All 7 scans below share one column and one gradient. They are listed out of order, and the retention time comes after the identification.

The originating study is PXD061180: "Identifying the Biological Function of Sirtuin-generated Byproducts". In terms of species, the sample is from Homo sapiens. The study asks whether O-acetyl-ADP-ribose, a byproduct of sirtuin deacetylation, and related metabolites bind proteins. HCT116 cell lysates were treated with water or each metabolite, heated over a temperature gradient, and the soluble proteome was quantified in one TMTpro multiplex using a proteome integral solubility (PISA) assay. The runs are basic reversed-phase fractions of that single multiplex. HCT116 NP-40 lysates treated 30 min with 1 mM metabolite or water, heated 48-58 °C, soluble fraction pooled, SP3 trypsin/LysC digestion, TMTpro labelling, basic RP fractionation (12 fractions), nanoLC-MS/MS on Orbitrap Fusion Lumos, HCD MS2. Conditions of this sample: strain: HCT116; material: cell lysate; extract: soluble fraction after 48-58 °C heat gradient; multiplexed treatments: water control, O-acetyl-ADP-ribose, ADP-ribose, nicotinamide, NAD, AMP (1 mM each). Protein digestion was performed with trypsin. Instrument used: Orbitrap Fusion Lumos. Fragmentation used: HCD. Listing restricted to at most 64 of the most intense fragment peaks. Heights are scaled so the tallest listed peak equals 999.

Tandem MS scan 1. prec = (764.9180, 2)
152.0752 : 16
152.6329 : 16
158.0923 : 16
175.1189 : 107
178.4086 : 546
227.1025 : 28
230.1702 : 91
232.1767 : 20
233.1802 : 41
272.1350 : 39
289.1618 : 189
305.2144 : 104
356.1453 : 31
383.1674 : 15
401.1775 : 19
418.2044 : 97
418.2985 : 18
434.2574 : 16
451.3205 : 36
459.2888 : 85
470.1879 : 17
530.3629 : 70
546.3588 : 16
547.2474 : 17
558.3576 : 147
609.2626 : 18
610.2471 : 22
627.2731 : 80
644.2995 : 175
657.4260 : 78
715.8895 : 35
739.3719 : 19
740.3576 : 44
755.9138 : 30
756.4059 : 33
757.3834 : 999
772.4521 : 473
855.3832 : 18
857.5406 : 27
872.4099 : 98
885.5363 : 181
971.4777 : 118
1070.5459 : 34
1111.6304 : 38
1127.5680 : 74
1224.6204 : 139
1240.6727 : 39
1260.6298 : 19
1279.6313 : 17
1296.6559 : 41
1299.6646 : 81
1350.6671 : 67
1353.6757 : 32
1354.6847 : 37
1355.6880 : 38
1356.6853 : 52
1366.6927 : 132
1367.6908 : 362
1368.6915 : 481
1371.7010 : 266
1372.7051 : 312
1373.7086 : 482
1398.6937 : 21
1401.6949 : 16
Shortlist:
1) [TMTpro]-PGVVDLPEENR (confidence 0.99)
Fragment assignments:
152.0752 : 16 "unassigned"
152.6329 : 16 "unassigned"
158.0923 : 16 "y_1-NH3"
175.1189 : 107 "y_1"
178.4086 : 546 "unassigned"
227.1025 : 28 "internal-PE"
230.1702 : 91 "unassigned"
232.1767 : 20 "unassigned"
233.1802 : 41 "unassigned"
272.1350 : 39 "y_2-NH3"
289.1618 : 189 "y_2"
305.2144 : 104 "tag ion"
356.1453 : 31 "internal-PEE"
383.1674 : 15 "unassigned"
401.1775 : 19 "y_3-NH3"
418.2044 : 97 "y_3"
418.2985 : 18 "unassigned"
434.2574 : 16 "unassigned"
451.3205 : 36 "unassigned"
459.2888 : 85 "b_2"
470.1879 : 17 "internal-PEEN"
530.3629 : 70 "a_3"
546.3588 : 16 "unassigned"
547.2474 : 17 "y_4"
558.3576 : 147 "b_3"
609.2626 : 18 "unassigned"
610.2471 : 22 "unassigned"
627.2731 : 80 "y_5-NH3"
644.2995 : 175 "y_5"
657.4260 : 78 "b_4"
715.8895 : 35 "unassigned"
739.3719 : 19 "y_6-H2O"
740.3576 : 44 "y_6-NH3"
755.9138 : 30 "parent-H2O 2+"
756.4059 : 33 "parent-NH3 2+"
757.3834 : 999 "y_6"
772.4521 : 473 "b_5"
855.3832 : 18 "y_7-NH3"
857.5406 : 27 "a_6"
872.4099 : 98 "y_7"
885.5363 : 181 "b_6"
971.4777 : 118 "y_8"
1070.5459 : 34 "y_9"
1111.6304 : 38 "b_8"
1127.5680 : 74 "y_10"
1224.6204 : 139 "unassigned"
1240.6727 : 39 "b_9"
1260.6298 : 19 "unassigned"
1279.6313 : 17 "unassigned"
1296.6559 : 41 "unassigned"
1299.6646 : 81 "unassigned"
1350.6671 : 67 "unassigned"
1353.6757 : 32 "unassigned"
1354.6847 : 37 "unassigned"
1355.6880 : 38 "unassigned"
1356.6853 : 52 "unassigned"
1366.6927 : 132 "unassigned"
1367.6908 : 362 "unassigned"
1368.6915 : 481 "unassigned"
1371.7010 : 266 "unassigned"
1372.7051 : 312 "unassigned"
1373.7086 : 482 "unassigned"
1398.6937 : 21 "unassigned"
1401.6949 : 16 "unassigned"
tR = 26.1 min

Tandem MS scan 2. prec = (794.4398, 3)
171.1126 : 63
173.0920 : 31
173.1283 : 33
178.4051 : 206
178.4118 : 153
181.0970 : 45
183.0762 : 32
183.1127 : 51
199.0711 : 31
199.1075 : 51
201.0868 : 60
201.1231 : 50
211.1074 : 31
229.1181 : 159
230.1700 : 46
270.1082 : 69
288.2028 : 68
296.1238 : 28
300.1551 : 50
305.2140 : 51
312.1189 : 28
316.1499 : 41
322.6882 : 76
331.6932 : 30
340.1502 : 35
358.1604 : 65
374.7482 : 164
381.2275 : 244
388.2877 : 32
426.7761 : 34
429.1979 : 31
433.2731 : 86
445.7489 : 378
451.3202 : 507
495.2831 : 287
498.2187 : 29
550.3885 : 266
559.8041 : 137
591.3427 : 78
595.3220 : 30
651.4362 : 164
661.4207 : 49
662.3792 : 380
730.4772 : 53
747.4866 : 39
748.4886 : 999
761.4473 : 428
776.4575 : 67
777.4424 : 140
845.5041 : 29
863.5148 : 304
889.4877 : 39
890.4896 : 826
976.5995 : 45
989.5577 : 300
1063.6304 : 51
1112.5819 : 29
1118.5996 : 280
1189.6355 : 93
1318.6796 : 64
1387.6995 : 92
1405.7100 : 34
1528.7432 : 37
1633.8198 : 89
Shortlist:
1) [TMTpro]-QGTAVEVEAESLDPTVK[TMTpro] (confidence 0.99)
Fragment assignments:
171.1126 : 63 "internal-AV"
173.0920 : 31 "internal-TA"
173.1283 : 33 "internal-SL-CO"
178.4051 : 206 "unassigned"
178.4118 : 153 "unassigned"
181.0970 : 45 "internal-PT-H2O"
183.0762 : 32 "internal-EA-H2O"
183.1127 : 51 "internal-SL-H2O"
199.0711 : 31 "unassigned"
199.1075 : 51 "internal-PT"
201.0868 : 60 "internal-EA"
201.1231 : 50 "internal-SL"
211.1074 : 31 "internal-VE-H2O"
229.1181 : 159 "internal-VE"
230.1700 : 46 "unassigned"
270.1082 : 69 "unassigned"
288.2028 : 68 "unassigned"
296.1238 : 28 "unassigned"
300.1551 : 50 "internal-AVE"
305.2140 : 51 "tag ion"
312.1189 : 28 "unassigned"
316.1499 : 41 "internal-SLD"
322.6882 : 76 "unassigned"
331.6932 : 30 "unassigned"
340.1502 : 35 "internal-EVE-H2O"
358.1604 : 65 "internal-EVE"
374.7482 : 164 "y_4 2+"
381.2275 : 244 "unassigned"
388.2877 : 32 "unassigned"
426.7761 : 34 "unassigned"
429.1979 : 31 "internal-EVEA"
433.2731 : 86 "b_1"
445.7489 : 378 "unassigned"
451.3202 : 507 "y_1"
495.2831 : 287 "unassigned"
498.2187 : 29 "unassigned"
550.3885 : 266 "y_2"
559.8041 : 137 "unassigned"
591.3427 : 78 "b_3"
595.3220 : 30 "unassigned"
651.4362 : 164 "y_3"
661.4207 : 49 "unassigned"
662.3792 : 380 "b_4"
730.4772 : 53 "y_4-H2O"
747.4866 : 39 "unassigned"
748.4886 : 999 "y_4"
761.4473 : 428 "b_5"
776.4575 : 67 "unassigned"
777.4424 : 140 "unassigned"
845.5041 : 29 "y_5-H2O"
863.5148 : 304 "y_5"
889.4877 : 39 "unassigned"
890.4896 : 826 "b_6"
976.5995 : 45 "y_6"
989.5577 : 300 "b_7"
1063.6304 : 51 "y_7"
1112.5819 : 29 "unassigned"
1118.5996 : 280 "b_8"
1189.6355 : 93 "b_9"
1318.6796 : 64 "b_10"
1387.6995 : 92 "b_11-H2O"
1405.7100 : 34 "b_11"
1528.7432 : 37 "unassigned"
1633.8198 : 89 "b_13"
tR = 49.5 min

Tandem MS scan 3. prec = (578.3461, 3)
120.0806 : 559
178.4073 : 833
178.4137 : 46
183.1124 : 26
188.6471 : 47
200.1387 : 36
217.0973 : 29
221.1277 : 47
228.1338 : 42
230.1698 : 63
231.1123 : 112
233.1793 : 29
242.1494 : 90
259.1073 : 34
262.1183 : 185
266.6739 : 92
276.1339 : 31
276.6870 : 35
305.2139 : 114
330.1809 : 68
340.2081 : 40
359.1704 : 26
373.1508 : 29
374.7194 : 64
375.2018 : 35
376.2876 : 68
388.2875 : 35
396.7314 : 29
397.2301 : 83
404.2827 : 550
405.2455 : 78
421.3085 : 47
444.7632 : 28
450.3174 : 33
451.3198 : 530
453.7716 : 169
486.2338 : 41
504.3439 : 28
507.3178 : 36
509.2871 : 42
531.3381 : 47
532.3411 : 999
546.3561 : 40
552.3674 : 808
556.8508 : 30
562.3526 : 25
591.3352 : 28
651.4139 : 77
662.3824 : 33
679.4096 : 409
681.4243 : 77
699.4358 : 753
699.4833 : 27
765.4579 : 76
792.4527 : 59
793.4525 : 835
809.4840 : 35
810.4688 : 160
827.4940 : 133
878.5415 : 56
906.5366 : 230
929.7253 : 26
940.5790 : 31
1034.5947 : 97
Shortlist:
1) [TMTpro]-VQFNLQFTK[TMTpro] (confidence 0.99)
Fragment assignments:
120.0806 : 559 "immonium F"
178.4073 : 833 "unassigned"
178.4137 : 46 "unassigned"
183.1124 : 26 "unassigned"
188.6471 : 47 "unassigned"
200.1387 : 36 "internal-NL-CO"
217.0973 : 29 "unassigned"
221.1277 : 47 "unassigned"
228.1338 : 42 "internal-NL"
230.1698 : 63 "unassigned"
231.1123 : 112 "unassigned"
233.1793 : 29 "unassigned"
242.1494 : 90 "internal-LQ"
259.1073 : 34 "unassigned"
262.1183 : 185 "internal-FN"
266.6739 : 92 "unassigned"
276.1339 : 31 "internal-QF"
276.6870 : 35 "y_2 2+"
305.2139 : 114 "tag ion"
330.1809 : 68 "unassigned"
340.2081 : 40 "unassigned"
359.1704 : 26 "unassigned"
373.1508 : 29 "unassigned"
374.7194 : 64 "unassigned"
375.2018 : 35 "internal-FNL"
376.2876 : 68 "a_1"
388.2875 : 35 "unassigned"
396.7314 : 29 "unassigned"
397.2301 : 83 "unassigned"
404.2827 : 550 "b_1"
405.2455 : 78 "y_4-H2O 2+"
421.3085 : 47 "unassigned"
444.7632 : 28 "unassigned"
450.3174 : 33 "unassigned"
451.3198 : 530 "y_1"
453.7716 : 169 "unassigned"
486.2338 : 41 "unassigned"
504.3439 : 28 "a_2"
507.3178 : 36 "unassigned"
509.2871 : 42 "unassigned"
531.3381 : 47 "unassigned"
532.3411 : 999 "b_2"
546.3561 : 40 "unassigned"
552.3674 : 808 "y_2"
556.8508 : 30 "unassigned"
562.3526 : 25 "unassigned"
591.3352 : 28 "unassigned"
651.4139 : 77 "a_3"
662.3824 : 33 "b_3-NH3"
679.4096 : 409 "b_3"
681.4243 : 77 "y_3-H2O"
699.4358 : 753 "y_3"
699.4833 : 27 "unassigned"
765.4579 : 76 "a_4"
792.4527 : 59 "unassigned"
793.4525 : 835 "b_4"
809.4840 : 35 "y_4-H2O"
810.4688 : 160 "y_4-NH3"
827.4940 : 133 "y_4"
878.5415 : 56 "a_5"
906.5366 : 230 "b_5"
929.7253 : 26 "unassigned"
940.5790 : 31 "y_5"
1034.5947 : 97 "b_6"
tR = 72.1 min

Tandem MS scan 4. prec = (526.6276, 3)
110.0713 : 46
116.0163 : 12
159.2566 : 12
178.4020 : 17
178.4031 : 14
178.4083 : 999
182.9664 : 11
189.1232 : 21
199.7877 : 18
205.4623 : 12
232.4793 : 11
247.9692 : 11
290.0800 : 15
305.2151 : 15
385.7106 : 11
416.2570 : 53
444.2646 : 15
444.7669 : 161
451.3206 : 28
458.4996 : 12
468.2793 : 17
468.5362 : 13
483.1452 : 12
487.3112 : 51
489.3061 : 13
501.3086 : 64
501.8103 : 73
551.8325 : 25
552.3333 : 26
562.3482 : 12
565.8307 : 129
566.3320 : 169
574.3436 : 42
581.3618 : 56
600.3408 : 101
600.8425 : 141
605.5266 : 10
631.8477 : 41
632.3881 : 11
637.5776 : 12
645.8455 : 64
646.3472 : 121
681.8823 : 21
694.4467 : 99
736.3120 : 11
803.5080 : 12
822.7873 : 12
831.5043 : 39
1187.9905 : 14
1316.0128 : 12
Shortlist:
1) [TMTpro]-YLLHGLEC[Carbamidomethyl]VVA (confidence 0.99)
Fragment assignments:
110.0713 : 46 "immonium H"
116.0163 : 12 "unassigned"
159.2566 : 12 "unassigned"
178.4020 : 17 "unassigned"
178.4031 : 14 "unassigned"
178.4083 : 999 "unassigned"
182.9664 : 11 "unassigned"
189.1232 : 21 "y_2"
199.7877 : 18 "unassigned"
205.4623 : 12 "unassigned"
232.4793 : 11 "unassigned"
247.9692 : 11 "unassigned"
290.0800 : 15 "unassigned"
305.2151 : 15 "tag ion"
385.7106 : 11 "unassigned"
416.2570 : 53 "b_4 2+"
444.2646 : 15 "unassigned"
444.7669 : 161 "b_5 2+"
451.3206 : 28 "unassigned"
458.4996 : 12 "unassigned"
468.2793 : 17 "b_1"
468.5362 : 13 "unassigned"
483.1452 : 12 "unassigned"
487.3112 : 51 "unassigned"
489.3061 : 13 "unassigned"
501.3086 : 64 "b_6 2+"
501.8103 : 73 "b_6 2+ isotope"
551.8325 : 25 "unassigned"
552.3333 : 26 "unassigned"
562.3482 : 12 "unassigned"
565.8307 : 129 "b_7 2+"
566.3320 : 169 "b_7 2+ isotope"
574.3436 : 42 "unassigned"
581.3618 : 56 "b_2"
600.3408 : 101 "unassigned"
600.8425 : 141 "unassigned"
605.5266 : 10 "unassigned"
631.8477 : 41 "unassigned"
632.3881 : 11 "unassigned"
637.5776 : 12 "unassigned"
645.8455 : 64 "b_8 2+"
646.3472 : 121 "unassigned"
681.8823 : 21 "unassigned"
694.4467 : 99 "b_3"
736.3120 : 11 "unassigned"
803.5080 : 12 "a_4"
822.7873 : 12 "unassigned"
831.5043 : 39 "b_4"
1187.9905 : 14 "unassigned"
1316.0128 : 12 "unassigned"
tR = 80.1 min

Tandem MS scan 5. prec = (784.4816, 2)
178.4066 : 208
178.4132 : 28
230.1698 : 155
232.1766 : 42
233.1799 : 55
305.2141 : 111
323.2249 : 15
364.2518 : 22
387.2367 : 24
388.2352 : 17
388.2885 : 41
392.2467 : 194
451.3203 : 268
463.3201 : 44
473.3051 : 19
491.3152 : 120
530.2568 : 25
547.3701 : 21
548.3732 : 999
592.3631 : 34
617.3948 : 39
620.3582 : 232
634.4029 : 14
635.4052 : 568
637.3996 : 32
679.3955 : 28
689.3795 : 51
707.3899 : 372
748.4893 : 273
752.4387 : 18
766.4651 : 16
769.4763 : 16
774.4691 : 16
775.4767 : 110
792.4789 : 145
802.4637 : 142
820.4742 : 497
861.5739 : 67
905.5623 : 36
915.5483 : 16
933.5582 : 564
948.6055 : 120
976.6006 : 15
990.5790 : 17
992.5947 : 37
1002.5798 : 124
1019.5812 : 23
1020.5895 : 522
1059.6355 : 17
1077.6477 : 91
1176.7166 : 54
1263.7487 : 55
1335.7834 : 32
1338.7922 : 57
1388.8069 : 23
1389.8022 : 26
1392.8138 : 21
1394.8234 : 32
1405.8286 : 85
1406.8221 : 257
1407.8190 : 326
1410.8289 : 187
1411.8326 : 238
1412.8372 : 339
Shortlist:
1) [TMTpro]-SVESIISPK[TMTpro] (confidence 0.99)
Fragment assignments:
178.4066 : 208 "unassigned"
178.4132 : 28 "unassigned"
230.1698 : 155 "unassigned"
232.1766 : 42 "unassigned"
233.1799 : 55 "unassigned"
305.2141 : 111 "tag ion"
323.2249 : 15 "unassigned"
364.2518 : 22 "a_1"
387.2367 : 24 "unassigned"
388.2352 : 17 "unassigned"
388.2885 : 41 "unassigned"
392.2467 : 194 "b_1"
451.3203 : 268 "y_1"
463.3201 : 44 "a_2"
473.3051 : 19 "b_2-H2O"
491.3152 : 120 "b_2"
530.2568 : 25 "unassigned"
547.3701 : 21 "unassigned"
548.3732 : 999 "y_2"
592.3631 : 34 "a_3"
617.3948 : 39 "y_3-H2O"
620.3582 : 232 "b_3"
634.4029 : 14 "unassigned"
635.4052 : 568 "y_3"
637.3996 : 32 "unassigned"
679.3955 : 28 "a_4"
689.3795 : 51 "b_4-H2O"
707.3899 : 372 "b_4"
748.4893 : 273 "y_4"
752.4387 : 18 "unassigned"
766.4651 : 16 "unassigned"
769.4763 : 16 "unassigned"
774.4691 : 16 "unassigned"
775.4767 : 110 "parent-H2O 2+"
792.4789 : 145 "a_5"
802.4637 : 142 "b_5-H2O"
820.4742 : 497 "b_5"
861.5739 : 67 "y_5"
905.5623 : 36 "a_6"
915.5483 : 16 "b_6-H2O"
933.5582 : 564 "b_6"
948.6055 : 120 "y_6"
976.6006 : 15 "unassigned"
990.5790 : 17 "unassigned"
992.5947 : 37 "a_7"
1002.5798 : 124 "b_7-H2O"
1019.5812 : 23 "unassigned"
1020.5895 : 522 "b_7"
1059.6355 : 17 "y_7-H2O"
1077.6477 : 91 "y_7"
1176.7166 : 54 "y_8"
1263.7487 : 55 "unassigned"
1335.7834 : 32 "unassigned"
1338.7922 : 57 "unassigned"
1388.8069 : 23 "unassigned"
1389.8022 : 26 "unassigned"
1392.8138 : 21 "unassigned"
1394.8234 : 32 "unassigned"
1405.8286 : 85 "unassigned"
1406.8221 : 257 "unassigned"
1407.8190 : 326 "unassigned"
1410.8289 : 187 "unassigned"
1411.8326 : 238 "unassigned"
1412.8372 : 339 "unassigned"
tR = 40.0 min

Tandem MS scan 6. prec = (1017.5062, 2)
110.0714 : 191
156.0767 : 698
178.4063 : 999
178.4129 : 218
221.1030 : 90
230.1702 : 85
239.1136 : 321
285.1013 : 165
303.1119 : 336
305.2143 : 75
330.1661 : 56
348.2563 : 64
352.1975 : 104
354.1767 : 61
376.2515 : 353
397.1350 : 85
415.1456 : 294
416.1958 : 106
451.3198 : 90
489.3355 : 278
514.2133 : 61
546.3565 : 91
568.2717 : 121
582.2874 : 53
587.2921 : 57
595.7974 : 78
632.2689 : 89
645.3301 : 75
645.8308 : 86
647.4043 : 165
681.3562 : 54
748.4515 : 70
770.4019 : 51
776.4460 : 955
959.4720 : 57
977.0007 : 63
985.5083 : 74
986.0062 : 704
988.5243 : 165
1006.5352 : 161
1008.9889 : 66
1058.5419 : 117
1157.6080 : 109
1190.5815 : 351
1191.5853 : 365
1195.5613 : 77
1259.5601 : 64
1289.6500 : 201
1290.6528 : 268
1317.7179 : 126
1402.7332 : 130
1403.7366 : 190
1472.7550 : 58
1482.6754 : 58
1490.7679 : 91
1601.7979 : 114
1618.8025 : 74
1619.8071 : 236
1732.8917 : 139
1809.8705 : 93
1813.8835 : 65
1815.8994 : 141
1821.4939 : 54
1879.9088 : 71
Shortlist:
1) [TMTpro]-AIGTEPDSDVLSEIM[Oxidation]H (confidence 0.99)
Fragment assignments:
110.0714 : 191 "immonium H"
156.0767 : 698 "y_1"
178.4063 : 999 "unassigned"
178.4129 : 218 "unassigned"
221.1030 : 90 "unassigned"
230.1702 : 85 "unassigned"
239.1136 : 321 "y_2-CH4SO"
285.1013 : 165 "y_2-H2O"
303.1119 : 336 "y_2"
305.2143 : 75 "tag ion"
330.1661 : 56 "internal-LSE"
348.2563 : 64 "a_1"
352.1975 : 104 "y_3-CH4SO"
354.1767 : 61 "unassigned"
376.2515 : 353 "b_1"
397.1350 : 85 "unassigned"
415.1456 : 294 "internal-PDSD"
416.1958 : 106 "y_3"
451.3198 : 90 "unassigned"
489.3355 : 278 "b_2"
514.2133 : 61 "internal-PDSDV"
546.3565 : 91 "b_3"
568.2717 : 121 "y_5-CH4SO"
582.2874 : 53 "unassigned"
587.2921 : 57 "unassigned"
595.7974 : 78 "unassigned"
632.2689 : 89 "y_5"
645.3301 : 75 "unassigned"
645.8308 : 86 "unassigned"
647.4043 : 165 "b_4"
681.3562 : 54 "y_6-CH4SO"
748.4515 : 70 "a_5"
770.4019 : 51 "unassigned"
776.4460 : 955 "b_5"
959.4720 : 57 "unassigned"
977.0007 : 63 "unassigned"
985.5083 : 74 "parent-CH4SO 2+"
986.0062 : 704 "unassigned"
988.5243 : 165 "b_7"
1006.5352 : 161 "unassigned"
1008.9889 : 66 "parent-NH3 2+"
1058.5419 : 117 "unassigned"
1157.6080 : 109 "unassigned"
1190.5815 : 351 "b_9"
1191.5853 : 365 "b_9 isotope"
1195.5613 : 77 "unassigned"
1259.5601 : 64 "unassigned"
1289.6500 : 201 "b_10"
1290.6528 : 268 "b_10 isotope"
1317.7179 : 126 "unassigned"
1402.7332 : 130 "b_11"
1403.7366 : 190 "b_11 isotope"
1472.7550 : 58 "unassigned"
1482.6754 : 58 "unassigned"
1490.7679 : 91 "unassigned"
1601.7979 : 114 "unassigned"
1618.8025 : 74 "b_13"
1619.8071 : 236 "unassigned"
1732.8917 : 139 "unassigned"
1809.8705 : 93 "unassigned"
1813.8835 : 65 "unassigned"
1815.8994 : 141 "unassigned"
1821.4939 : 54 "unassigned"
1879.9088 : 71 "unassigned"
tR = 53.1 min

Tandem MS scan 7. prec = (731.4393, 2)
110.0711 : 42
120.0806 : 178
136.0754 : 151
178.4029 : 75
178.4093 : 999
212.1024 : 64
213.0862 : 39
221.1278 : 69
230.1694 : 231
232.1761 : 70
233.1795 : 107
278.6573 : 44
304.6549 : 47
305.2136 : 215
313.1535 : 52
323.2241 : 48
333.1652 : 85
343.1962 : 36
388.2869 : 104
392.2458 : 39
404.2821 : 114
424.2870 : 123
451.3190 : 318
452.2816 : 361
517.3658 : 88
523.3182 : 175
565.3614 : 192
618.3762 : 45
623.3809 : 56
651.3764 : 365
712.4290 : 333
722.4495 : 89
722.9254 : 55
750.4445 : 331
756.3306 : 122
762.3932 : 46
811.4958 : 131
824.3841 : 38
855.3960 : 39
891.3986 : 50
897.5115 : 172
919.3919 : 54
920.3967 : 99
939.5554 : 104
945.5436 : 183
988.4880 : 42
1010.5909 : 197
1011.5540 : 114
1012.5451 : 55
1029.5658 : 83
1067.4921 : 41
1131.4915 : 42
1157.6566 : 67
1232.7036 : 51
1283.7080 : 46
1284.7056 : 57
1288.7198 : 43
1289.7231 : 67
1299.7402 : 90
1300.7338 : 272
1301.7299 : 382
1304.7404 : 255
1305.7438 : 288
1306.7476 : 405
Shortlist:
1) [TMTpro]-FAQVFNK[TMTpro] (confidence 0.99)
Fragment assignments:
110.0711 : 42 "unassigned"
120.0806 : 178 "immonium F"
136.0754 : 151 "unassigned"
178.4029 : 75 "unassigned"
178.4093 : 999 "unassigned"
212.1024 : 64 "unassigned"
213.0862 : 39 "unassigned"
221.1278 : 69 "unassigned"
230.1694 : 231 "unassigned"
232.1761 : 70 "unassigned"
233.1795 : 107 "unassigned"
278.6573 : 44 "unassigned"
304.6549 : 47 "unassigned"
305.2136 : 215 "tag ion"
313.1535 : 52 "unassigned"
323.2241 : 48 "unassigned"
333.1652 : 85 "unassigned"
343.1962 : 36 "unassigned"
388.2869 : 104 "unassigned"
392.2458 : 39 "unassigned"
404.2821 : 114 "unassigned"
424.2870 : 123 "a_1"
451.3190 : 318 "y_1"
452.2816 : 361 "b_1"
517.3658 : 88 "unassigned"
523.3182 : 175 "b_2"
565.3614 : 192 "y_2"
618.3762 : 45 "unassigned"
623.3809 : 56 "a_3"
651.3764 : 365 "b_3"
712.4290 : 333 "y_3"
722.4495 : 89 "a_4"
722.9254 : 55 "parent-NH3 2+"
750.4445 : 331 "b_4"
756.3306 : 122 "unassigned"
762.3932 : 46 "unassigned"
811.4958 : 131 "y_4"
824.3841 : 38 "unassigned"
855.3960 : 39 "unassigned"
891.3986 : 50 "unassigned"
897.5115 : 172 "b_5"
919.3919 : 54 "unassigned"
920.3967 : 99 "unassigned"
939.5554 : 104 "y_5"
945.5436 : 183 "unassigned"
988.4880 : 42 "unassigned"
1010.5909 : 197 "y_6"
1011.5540 : 114 "b_6"
1012.5451 : 55 "unassigned"
1029.5658 : 83 "unassigned"
1067.4921 : 41 "unassigned"
1131.4915 : 42 "unassigned"
1157.6566 : 67 "unassigned"
1232.7036 : 51 "unassigned"
1283.7080 : 46 "unassigned"
1284.7056 : 57 "unassigned"
1288.7198 : 43 "unassigned"
1289.7231 : 67 "unassigned"
1299.7402 : 90 "unassigned"
1300.7338 : 272 "unassigned"
1301.7299 : 382 "unassigned"
1304.7404 : 255 "unassigned"
1305.7438 : 288 "unassigned"
1306.7476 : 405 "unassigned"
tR = 48.9 min